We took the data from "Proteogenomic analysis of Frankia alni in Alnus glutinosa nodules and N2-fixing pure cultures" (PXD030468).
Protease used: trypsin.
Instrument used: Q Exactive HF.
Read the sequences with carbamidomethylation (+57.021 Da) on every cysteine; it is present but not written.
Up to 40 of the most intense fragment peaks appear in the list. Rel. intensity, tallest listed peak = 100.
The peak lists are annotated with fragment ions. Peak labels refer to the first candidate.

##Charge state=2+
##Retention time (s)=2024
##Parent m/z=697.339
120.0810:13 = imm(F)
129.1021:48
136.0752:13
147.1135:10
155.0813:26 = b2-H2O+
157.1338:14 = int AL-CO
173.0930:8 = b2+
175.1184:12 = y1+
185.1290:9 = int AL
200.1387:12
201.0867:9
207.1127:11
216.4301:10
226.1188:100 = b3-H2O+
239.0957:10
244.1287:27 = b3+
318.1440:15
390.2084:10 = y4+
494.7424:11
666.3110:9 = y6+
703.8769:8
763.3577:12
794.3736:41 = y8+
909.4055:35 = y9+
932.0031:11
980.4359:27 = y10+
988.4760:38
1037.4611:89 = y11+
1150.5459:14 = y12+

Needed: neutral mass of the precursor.
1392.663 Da, found by subtracting 1.00728 from the m/z and multiplying the difference by 2.

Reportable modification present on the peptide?
No modification to report.

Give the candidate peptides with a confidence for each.
ATALGADGAFESGAR
Reliability: firm, 99%